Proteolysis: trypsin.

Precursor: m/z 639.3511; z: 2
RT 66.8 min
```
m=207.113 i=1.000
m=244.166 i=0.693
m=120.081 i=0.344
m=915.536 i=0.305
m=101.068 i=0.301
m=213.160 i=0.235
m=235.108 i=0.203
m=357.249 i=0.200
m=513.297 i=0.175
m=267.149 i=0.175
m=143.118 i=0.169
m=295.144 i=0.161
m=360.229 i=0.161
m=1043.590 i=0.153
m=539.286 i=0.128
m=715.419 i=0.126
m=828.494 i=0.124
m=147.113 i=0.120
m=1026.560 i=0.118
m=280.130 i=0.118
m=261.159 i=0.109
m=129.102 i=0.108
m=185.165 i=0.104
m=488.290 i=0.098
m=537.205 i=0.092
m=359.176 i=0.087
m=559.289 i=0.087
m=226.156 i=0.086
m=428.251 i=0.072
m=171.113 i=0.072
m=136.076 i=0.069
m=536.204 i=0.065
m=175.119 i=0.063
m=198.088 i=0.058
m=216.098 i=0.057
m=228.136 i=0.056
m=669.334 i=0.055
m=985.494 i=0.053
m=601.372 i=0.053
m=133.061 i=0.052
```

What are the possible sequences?
1. SFQSLNLMLPK	confident, 99%

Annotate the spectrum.
147.113 y1
244.166 y2
357.249 y3
488.290 y4
601.372 y5
715.419 y6
828.494 y7
915.536 y8
1043.590 y9
235.108 b2
129.102 y1-18
226.156 y2-18
1026.560 y9-17
513.297 y9-18^2
207.113 a2
198.088 internal QS-18
216.098 internal QS
228.136 internal LN
359.176 internal NLM
428.251 internal SLNL
120.081 imm(F)